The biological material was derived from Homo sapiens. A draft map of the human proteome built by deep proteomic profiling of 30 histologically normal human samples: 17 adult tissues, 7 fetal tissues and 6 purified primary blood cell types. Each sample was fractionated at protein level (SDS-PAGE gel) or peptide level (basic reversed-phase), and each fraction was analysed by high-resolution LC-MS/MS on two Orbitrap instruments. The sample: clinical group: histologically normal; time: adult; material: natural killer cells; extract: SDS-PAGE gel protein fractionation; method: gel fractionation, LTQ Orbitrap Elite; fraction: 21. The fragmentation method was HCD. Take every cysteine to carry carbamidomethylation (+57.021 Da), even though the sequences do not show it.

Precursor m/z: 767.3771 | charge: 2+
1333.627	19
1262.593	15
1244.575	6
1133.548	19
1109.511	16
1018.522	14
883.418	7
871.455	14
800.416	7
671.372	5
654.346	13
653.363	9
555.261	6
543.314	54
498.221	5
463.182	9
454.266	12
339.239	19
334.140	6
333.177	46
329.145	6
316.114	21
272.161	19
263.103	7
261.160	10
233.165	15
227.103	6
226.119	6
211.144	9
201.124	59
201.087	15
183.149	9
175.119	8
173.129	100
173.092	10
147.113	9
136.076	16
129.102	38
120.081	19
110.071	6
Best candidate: SLAEDFAEQPIKDA [confident]
PTMs: none
Calculated mass: 1532.7359 Da
Mass error: +2.5 ppm
Cleavages seen: 9 of 13
Order not shown by the fragments: S1-L2, P10-I11, K12-A14
Ions assigned: 333.177 is y3; 543.314 is y5; 671.372 is y6; 800.416 is y7; 871.455 is y8; 1018.522 is y9; 1133.548 is y10; 1262.593 is y11; 1333.627 is y12; 201.124 is b2; 272.161 is b3; 653.363 is y6-18; 654.346 is y6-17; 1244.575 is y11-18; 498.221 is b5-18; 173.129 is a2; 173.092 is internal AE-28; 183.149 is internal PI-28; 201.087 is internal AE; 211.144 is internal PI; 226.119 is internal QP; 263.103 is internal DF; 316.114 is internal AED; 329.145 is internal AEQ; 334.140 is internal DFA; 339.239 is internal PIK; 454.266 is internal PIKD; 463.182 is internal AEDF; 120.081 is F immonium